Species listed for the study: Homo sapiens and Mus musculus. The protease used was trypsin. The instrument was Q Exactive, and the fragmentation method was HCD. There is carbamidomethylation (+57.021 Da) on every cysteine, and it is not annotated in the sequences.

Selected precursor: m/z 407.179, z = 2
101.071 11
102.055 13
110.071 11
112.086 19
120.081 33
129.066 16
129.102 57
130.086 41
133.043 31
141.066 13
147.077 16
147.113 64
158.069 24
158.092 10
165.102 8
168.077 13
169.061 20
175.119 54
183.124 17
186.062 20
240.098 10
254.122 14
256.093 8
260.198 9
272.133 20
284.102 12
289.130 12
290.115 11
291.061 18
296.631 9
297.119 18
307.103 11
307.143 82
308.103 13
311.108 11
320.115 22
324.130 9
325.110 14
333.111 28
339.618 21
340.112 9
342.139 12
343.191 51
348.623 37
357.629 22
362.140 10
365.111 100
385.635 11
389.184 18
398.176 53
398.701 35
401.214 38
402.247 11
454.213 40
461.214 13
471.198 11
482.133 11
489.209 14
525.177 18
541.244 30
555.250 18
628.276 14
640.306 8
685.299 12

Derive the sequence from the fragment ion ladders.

From precursor m/z 407.179 and charge 2+, the neutral mass comes to 812.343 Da.

y series read C-terminus first; origin at water plus a proton (19.018):
y1 147.113: +128.095 = K
y2 307.143: +160.030 = C(+57.02)
y3 454.213: +147.070 = F
y4 541.244: +87.031 = S
y5 628.276: +87.032 = S
y6 685.299: +57.023 = G
Step from the last y ion to MH+: 128.05 = Q

The assignment is QGSSFCK, and calculation gives its mass as 812.349 Da.

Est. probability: 0.90
Annotation: a1 (101.07) | imm. F (120.08) | y1-H2O (129.10) | y1-NH3 (130.09) | imm. C(cam) (133.04) | y1 (147.11) | a2 (158.09) | b2-H2O (168.08) | b2-NH3 (169.06) | b3-NH3 (256.09) | y2-H2O (289.13) | y2-NH3 (290.12) | y2 (307.14) | b4-H2O (342.14) | precursor-H2O 2+ (398.18) | y3 (454.21) | b5-H2O (489.21) | y4 (541.24) | y5 (628.28) | y6 (685.30)